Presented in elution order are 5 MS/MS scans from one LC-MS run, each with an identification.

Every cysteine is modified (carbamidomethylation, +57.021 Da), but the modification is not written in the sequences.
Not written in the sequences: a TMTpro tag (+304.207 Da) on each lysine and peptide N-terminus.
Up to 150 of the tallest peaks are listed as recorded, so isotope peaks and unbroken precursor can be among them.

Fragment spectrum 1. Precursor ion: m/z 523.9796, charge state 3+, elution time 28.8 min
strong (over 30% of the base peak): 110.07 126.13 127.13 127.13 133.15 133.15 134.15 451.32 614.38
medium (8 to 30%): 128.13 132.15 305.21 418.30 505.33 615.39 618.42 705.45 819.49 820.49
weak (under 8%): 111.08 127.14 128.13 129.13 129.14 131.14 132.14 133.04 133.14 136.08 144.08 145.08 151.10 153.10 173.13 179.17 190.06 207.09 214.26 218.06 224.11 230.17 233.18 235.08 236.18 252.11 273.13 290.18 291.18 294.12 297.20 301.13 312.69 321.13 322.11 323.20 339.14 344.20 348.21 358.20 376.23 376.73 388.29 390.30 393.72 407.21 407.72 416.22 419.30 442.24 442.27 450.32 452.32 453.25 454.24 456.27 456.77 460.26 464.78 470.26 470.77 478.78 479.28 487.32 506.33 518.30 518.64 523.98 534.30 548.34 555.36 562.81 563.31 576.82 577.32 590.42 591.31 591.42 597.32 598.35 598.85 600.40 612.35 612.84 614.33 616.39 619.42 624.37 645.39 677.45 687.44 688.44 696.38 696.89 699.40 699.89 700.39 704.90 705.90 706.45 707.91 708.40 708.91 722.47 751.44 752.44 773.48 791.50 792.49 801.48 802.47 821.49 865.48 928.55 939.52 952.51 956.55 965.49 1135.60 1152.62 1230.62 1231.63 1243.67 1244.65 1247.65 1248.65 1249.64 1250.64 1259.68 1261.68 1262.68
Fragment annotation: immonium H = 110.07, immonium H M+1 = 111.08, reporter ion = 126.13, reporter ion = 127.13, reporter ion = 127.13, reporter ion = 127.14, reporter ion = 128.13, reporter ion = 128.13, reporter ion = 129.13, reporter ion = 129.14, reporter ion = 131.14, reporter ion = 132.14, reporter ion = 132.15, reporter ion = 133.14, reporter ion = 133.15, reporter ion = 133.15, reporter ion = 134.15, immonium Y = 136.08, int. NH-CO = 224.11, int. NH = 252.11, int. HY-CO = 273.13, int. HY = 301.13, cleaved tag = 305.21, int. SNH-H2O = 321.13, int. SNH = 339.14, y3^2 = 376.23, y3^2 M+1 = 376.73, a1 = 390.30, b1 = 418.30, b1 M+1 = 419.30, y1 = 451.32, y1 M+1 = 452.32, b6-NH3^2 = 470.26, b6-NH3^2 M+1 = 470.77, b6^2 = 478.78, b6^2 M+1 = 479.28, b2-H2O = 487.32, b2 = 505.33, b2 M+1 = 506.33, precursor-NH3^3 = 518.30, precursor-NH3^3 M+1 = 518.64, precursor^3 = 523.98, y7^2 = 576.82, y7^2 M+1 = 577.32, a3 = 590.42, a3 M+1 = 591.42, b3-H2O = 600.40, y2 = 614.38, y2 M+1 = 615.39, y2 M+2 = 616.39, b3 = 618.42, b3 M+1 = 619.42, a4 = 677.45, b4-H2O = 687.44, b4-H2O M+1 = 688.44, b4 = 705.45, b4 M+1 = 706.45, y3 = 751.44, y3 M+1 = 752.44, a5 = 791.50, a5 M+1 = 792.49, b5-H2O = 801.48, b5 = 819.49, b5 M+1 = 820.49, y4 = 865.48, a6 = 928.55, b6-NH3 = 939.52, y5 = 952.51, b6 = 956.55, y7-NH3 = 1135.60
Peptide: ISLSNHYK
Est. probability: 0.99
Close rivals: none found
Molecular formula: C59[13C]14H118N14[15N]4O19
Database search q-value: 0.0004
Organism: Homo sapiens

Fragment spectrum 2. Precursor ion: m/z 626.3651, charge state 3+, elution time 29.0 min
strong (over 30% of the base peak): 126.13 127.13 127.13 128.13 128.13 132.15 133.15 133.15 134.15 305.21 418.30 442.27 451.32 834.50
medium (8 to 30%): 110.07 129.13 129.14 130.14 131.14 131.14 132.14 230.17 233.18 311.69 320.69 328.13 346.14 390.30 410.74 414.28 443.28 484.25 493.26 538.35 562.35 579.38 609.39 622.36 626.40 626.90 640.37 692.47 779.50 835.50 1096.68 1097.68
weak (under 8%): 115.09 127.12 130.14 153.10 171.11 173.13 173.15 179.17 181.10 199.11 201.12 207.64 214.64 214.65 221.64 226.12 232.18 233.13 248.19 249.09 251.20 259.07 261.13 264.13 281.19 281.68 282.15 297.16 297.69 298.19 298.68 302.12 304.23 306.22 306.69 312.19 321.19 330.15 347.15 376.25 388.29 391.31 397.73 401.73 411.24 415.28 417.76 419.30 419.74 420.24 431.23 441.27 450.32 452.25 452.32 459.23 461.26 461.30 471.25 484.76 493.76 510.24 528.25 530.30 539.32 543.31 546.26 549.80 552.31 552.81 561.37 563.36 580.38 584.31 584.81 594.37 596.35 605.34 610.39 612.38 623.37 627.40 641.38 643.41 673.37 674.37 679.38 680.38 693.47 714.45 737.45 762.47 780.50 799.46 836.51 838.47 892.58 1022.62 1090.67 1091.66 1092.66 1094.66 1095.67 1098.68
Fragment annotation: immonium H = 110.07, reporter ion = 126.13, reporter ion = 127.12, reporter ion = 127.13, reporter ion = 127.13, reporter ion = 128.13, reporter ion = 128.13, reporter ion = 129.13, reporter ion = 129.14, reporter ion = 130.14, reporter ion = 130.14, reporter ion = 131.14, reporter ion = 131.14, reporter ion = 132.14, reporter ion = 132.15, reporter ion = 133.15, reporter ion = 133.15, reporter ion = 134.15, int. PT-CO = 171.11, int. LS-CO = 173.13, int. PT-H2O = 181.10, int. PT = 199.11, int. LS = 201.12, b1^2 = 221.64, int. M[+15.9949]L-CO = 233.13, int. TM[+15.9949] = 249.09, int. M[+15.9949]L = 261.13, y2-NH3^2 = 281.68, cleaved tag = 305.21, cleaved tag M+1 = 306.22, b3-H2O^2 = 311.69, b3-H2O^2 M+1 = 312.19, b3^2 = 320.69, b3^2 M+1 = 321.19, int. PTM[+15.9949]-H2O = 328.13, int. PTM[+15.9949] = 346.14, int. PTM[+15.9949] M+1 = 347.15, b5-H2O^2 = 410.74, b5-H2O^2 M+1 = 411.24, a1 = 414.28, a1 M+1 = 415.28, b5^2 = 419.74, b5^2 M+1 = 420.24, b1 = 442.27, b1 M+1 = 443.28, y1 = 451.32, y1 M+1 = 452.32, int. PTM[+15.9949]L = 459.23, b6-H2O^2 = 484.25, b6-H2O^2 M+1 = 484.76, b6^2 = 493.26, b6^2 M+1 = 493.76, b2 = 539.32, int. PTM[+15.9949]LS = 546.26, b7^2 = 549.80, y2-H2O = 561.37, y2-NH3 = 562.35, y2-NH3 M+1 = 563.36, y2 = 579.38, y2 M+1 = 580.38, b8-H2O^2 = 584.31, b8-H2O^2 M+1 = 584.81, a3 = 612.38, b3-H2O = 622.36, b3-H2O M+1 = 623.37, b3 = 640.37, b3 M+1 = 641.38, y3 = 692.47, y3 M+1 = 693.47, y4-NH3 = 762.47, y4 = 779.50, y4 M+1 = 780.50, b5 = 838.47, y5 = 892.58
Peptide: HPTPTM[+15.9949]LSIQK
Est. probability: 0.99
Close rivals: none found
Molecular formula: C71[13C]14H143N17[15N]4O23S
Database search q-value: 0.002
Organism: Homo sapiens

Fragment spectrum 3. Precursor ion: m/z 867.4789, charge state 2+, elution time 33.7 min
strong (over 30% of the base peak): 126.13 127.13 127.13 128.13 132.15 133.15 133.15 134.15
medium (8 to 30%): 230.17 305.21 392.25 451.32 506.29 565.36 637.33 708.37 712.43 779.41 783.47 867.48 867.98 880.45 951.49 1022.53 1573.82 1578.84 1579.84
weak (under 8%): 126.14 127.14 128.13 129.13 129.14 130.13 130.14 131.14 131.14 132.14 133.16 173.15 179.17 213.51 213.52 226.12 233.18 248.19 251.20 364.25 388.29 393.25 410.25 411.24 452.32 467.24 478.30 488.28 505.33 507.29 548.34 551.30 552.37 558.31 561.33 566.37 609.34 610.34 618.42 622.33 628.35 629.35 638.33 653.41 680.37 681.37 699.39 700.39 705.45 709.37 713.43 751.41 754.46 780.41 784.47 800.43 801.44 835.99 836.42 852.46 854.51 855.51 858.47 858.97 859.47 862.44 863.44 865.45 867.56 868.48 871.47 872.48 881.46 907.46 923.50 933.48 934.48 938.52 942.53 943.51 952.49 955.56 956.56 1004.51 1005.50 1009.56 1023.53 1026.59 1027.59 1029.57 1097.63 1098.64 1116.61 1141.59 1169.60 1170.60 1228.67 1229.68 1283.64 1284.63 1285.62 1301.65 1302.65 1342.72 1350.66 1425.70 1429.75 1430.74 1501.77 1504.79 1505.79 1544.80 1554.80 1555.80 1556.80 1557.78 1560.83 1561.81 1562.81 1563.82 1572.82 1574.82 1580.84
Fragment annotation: reporter ion = 126.13, reporter ion = 127.13, reporter ion = 127.13, reporter ion = 128.13, reporter ion = 128.13, reporter ion = 129.13, reporter ion = 129.14, reporter ion = 130.13, reporter ion = 130.14, reporter ion = 131.14, reporter ion = 131.14, reporter ion = 132.14, reporter ion = 132.15, reporter ion = 133.15, reporter ion = 133.15, reporter ion = 133.16, reporter ion = 134.15, cleaved tag = 305.21, a1 = 364.25, b1 = 392.25, b1 M+1 = 393.25, y1 = 451.32, y1 M+1 = 452.32, a2 = 478.30, b2-H2O = 488.28, b2 = 506.29, b2 M+1 = 507.29, y2-NH3 = 548.34, y2 = 565.36, y2 M+1 = 566.37, a3 = 609.34, a3 M+1 = 610.34, b3 = 637.33, b3 M+1 = 638.33, a4 = 680.37, b4 = 708.37, b4 M+1 = 709.37, y3 = 712.43, y3 M+1 = 713.43, a5 = 751.41, b5 = 779.41, b5 M+1 = 780.41, y4 = 783.47, y4 M+1 = 784.47, a6 = 852.46, y5 = 854.51, y5 M+1 = 855.51, precursor-H2O^2 = 858.47, precursor-NH3^2 = 858.97, precursor-NH3^2 M+1 = 859.47, b6-H2O = 862.44, precursor^2 = 867.48, precursor^2 M+1 = 867.98, precursor^2 M+2 = 868.48, b6 = 880.45, b6 M+1 = 881.46, a7 = 923.50, b7-H2O = 933.48, b7-H2O M+1 = 934.48, y6-NH3 = 938.52, b7 = 951.49, b7 M+1 = 952.49, y6 = 955.56, y6 M+1 = 956.56, b8-H2O = 1004.51, y7-NH3 = 1009.56, b8 = 1022.53, b8 M+1 = 1023.53, y7 = 1026.59, y7 M+1 = 1027.59, y8 = 1097.63, y8 M+1 = 1098.64, b9 = 1169.60, b9 M+1 = 1170.60, y9 = 1228.67, y9 M+1 = 1229.68, b10 = 1283.64, b10 M+1 = 1284.63, y10 = 1342.72
Peptide: SNMAATAAFNK
Est. probability: 0.99
Close rivals: none found
Molecular formula: C63[13C]14H126N16[15N]4O22S
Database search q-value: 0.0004
Organism: Homo sapiens

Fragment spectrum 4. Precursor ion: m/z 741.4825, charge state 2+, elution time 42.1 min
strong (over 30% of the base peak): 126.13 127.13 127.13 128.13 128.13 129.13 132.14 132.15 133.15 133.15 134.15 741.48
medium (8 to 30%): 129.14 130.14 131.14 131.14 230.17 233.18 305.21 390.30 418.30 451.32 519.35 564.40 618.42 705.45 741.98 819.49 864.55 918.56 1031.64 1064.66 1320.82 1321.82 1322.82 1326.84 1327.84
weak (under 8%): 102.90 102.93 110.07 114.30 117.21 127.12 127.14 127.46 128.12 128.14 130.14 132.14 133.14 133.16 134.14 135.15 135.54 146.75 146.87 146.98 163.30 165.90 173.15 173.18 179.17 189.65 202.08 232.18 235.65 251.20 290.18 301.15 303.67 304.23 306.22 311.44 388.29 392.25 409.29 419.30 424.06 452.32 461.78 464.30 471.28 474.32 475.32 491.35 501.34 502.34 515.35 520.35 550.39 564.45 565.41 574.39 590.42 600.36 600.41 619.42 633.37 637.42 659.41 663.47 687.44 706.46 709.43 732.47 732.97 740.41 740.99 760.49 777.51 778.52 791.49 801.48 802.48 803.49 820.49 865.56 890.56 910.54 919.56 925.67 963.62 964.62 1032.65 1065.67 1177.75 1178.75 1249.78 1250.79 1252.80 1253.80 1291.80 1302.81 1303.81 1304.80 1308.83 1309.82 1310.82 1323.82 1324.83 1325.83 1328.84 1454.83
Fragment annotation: reporter ion = 126.13, reporter ion = 127.12, reporter ion = 127.13, reporter ion = 127.13, reporter ion = 127.14, reporter ion = 128.12, reporter ion = 128.13, reporter ion = 128.13, reporter ion = 128.14, reporter ion = 129.13, reporter ion = 129.14, reporter ion = 130.14, reporter ion = 130.14, reporter ion = 131.14, reporter ion = 131.14, reporter ion = 132.14, reporter ion = 132.14, reporter ion = 132.15, reporter ion = 133.14, reporter ion = 133.15, reporter ion = 133.15, reporter ion = 133.16, reporter ion = 134.14, reporter ion = 134.15, reporter ion = 135.15, int. SN = 202.08, int. VSN = 301.15, cleaved tag = 305.21, cleaved tag M+1 = 306.22, a1 = 390.30, b1 = 418.30, b1 M+1 = 419.30, y1 = 451.32, y1 M+1 = 452.32, a2 = 491.35, b2-H2O = 501.34, b2-H2O M+1 = 502.34, b2 = 519.35, b2 M+1 = 520.35, y2 = 564.40, y2 M+1 = 565.41, a3 = 590.42, b3-H2O = 600.41, b3 = 618.42, b3 M+1 = 619.42, y3 = 663.47, b4-H2O = 687.44, b4 = 705.45, b4 M+1 = 706.46, precursor-H2O^2 = 732.47, precursor-NH3^2 = 732.97, precursor^2 = 741.48, precursor^2 M+1 = 741.98, y4-NH3 = 760.49, y4 = 777.51, y4 M+1 = 778.52, a5 = 791.49, b5-H2O = 801.48, b5-H2O M+1 = 802.48, b5-H2O M+2 = 803.49, b5 = 819.49, b5 M+1 = 820.49, y5 = 864.55, y5 M+1 = 865.56, a6 = 890.56, b6 = 918.56, b6 M+1 = 919.56, y6 = 963.62, y6 M+1 = 964.62, b7 = 1031.64, b7 M+1 = 1032.65, y7 = 1064.66, y7 M+1 = 1065.67
Peptide: LTVSNVLK
Est. probability: 0.99
Close rivals: none found
Molecular formula: C55[13C]14H122N12[15N]4O18
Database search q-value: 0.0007
Organism: Homo sapiens

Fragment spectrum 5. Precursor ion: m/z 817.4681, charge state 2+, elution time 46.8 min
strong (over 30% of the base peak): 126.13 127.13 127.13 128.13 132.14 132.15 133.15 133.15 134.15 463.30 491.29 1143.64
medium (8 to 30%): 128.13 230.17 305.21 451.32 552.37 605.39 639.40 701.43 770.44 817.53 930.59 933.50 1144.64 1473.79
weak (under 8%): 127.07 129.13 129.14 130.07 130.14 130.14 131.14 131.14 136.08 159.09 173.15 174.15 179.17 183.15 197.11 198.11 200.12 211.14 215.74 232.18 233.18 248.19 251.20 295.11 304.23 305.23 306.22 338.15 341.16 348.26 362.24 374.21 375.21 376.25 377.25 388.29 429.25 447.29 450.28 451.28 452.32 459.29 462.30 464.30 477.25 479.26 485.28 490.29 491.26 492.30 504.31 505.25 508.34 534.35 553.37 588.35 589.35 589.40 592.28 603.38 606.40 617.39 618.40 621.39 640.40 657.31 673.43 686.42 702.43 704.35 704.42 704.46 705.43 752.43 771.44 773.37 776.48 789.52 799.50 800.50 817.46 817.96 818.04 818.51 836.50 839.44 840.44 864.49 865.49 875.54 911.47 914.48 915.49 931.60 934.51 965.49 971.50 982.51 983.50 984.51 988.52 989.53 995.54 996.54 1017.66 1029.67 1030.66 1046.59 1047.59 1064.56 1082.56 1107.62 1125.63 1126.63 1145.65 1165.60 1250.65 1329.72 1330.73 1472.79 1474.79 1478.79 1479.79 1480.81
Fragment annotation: reporter ion = 126.13, reporter ion = 127.13, reporter ion = 127.13, reporter ion = 128.13, reporter ion = 128.13, reporter ion = 129.13, reporter ion = 129.14, reporter ion = 130.14, reporter ion = 130.14, reporter ion = 131.14, reporter ion = 131.14, reporter ion = 132.14, reporter ion = 132.15, reporter ion = 133.15, reporter ion = 133.15, reporter ion = 134.15, immonium Y = 136.08, immonium W = 159.09, int. PL-CO = 183.15, int. PL = 211.14, int. YM = 295.11, cleaved tag = 305.21, cleaved tag M+1 = 306.22, int. PLY = 374.21, int. PLY M+1 = 375.21, y1 = 451.32, y1 M+1 = 452.32, a1 = 463.30, a1 M+1 = 464.30, b1 = 491.29, b1 M+1 = 492.30, int. PLYM = 505.25, y2-H2O = 534.35, y2 = 552.37, y2 M+1 = 553.37, b2 = 588.35, b2 M+1 = 589.35, int. PLYMS = 592.28, y3-H2O = 621.39, y3 = 639.40, y3 M+1 = 640.40, a3 = 673.43, b3 = 701.43, b3 M+1 = 702.43, y4-H2O = 752.43, y4 = 770.44, y4 M+1 = 771.44, precursor^2 = 817.46, precursor^2 M+1 = 817.96, a4 = 836.50, b4 = 864.49, b4 M+1 = 865.49, y5 = 933.50, y5 M+1 = 934.51, b5 = 995.54, b5 M+1 = 996.54, y6 = 1046.59, y6 M+1 = 1047.59, b6-H2O = 1064.56, b6 = 1082.56, y7-H2O = 1125.63, y7-H2O M+1 = 1126.63, y7 = 1143.64, y7 M+1 = 1144.64, y7 M+2 = 1145.65, b7-H2O = 1165.60
Peptide: WPLYMSTK
Est. probability: 0.99
Close rivals: none found
Molecular formula: C65[13C]14H122N12[15N]4O18S
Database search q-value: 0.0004
Organism: Homo sapiens

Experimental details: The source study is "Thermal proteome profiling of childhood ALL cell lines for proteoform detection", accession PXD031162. Sample origin: Homo sapiens. Thermal proteome profiling of 20 childhood B cell precursor acute lymphoblastic leukemia cell lines was used to detect functional proteoform groups from peptide melting curves and to link proteoform thermal stability to drug sensitivity. Each TMTpro 16-plex set combines eight heating temperatures (41–63 °C) of two cell lines and was deeply fractionated by HiRIEF before LC-MS/MS. Conditions of this sample: material: cells; health: childhood B cell precursor acute lymphoblastic leukemia; extract: soluble protein after heat treatment; fraction: 56. Peptides were produced with trypsin as the protease. The fragmentation method was HCD, and the measurements were made on Q Exactive HF.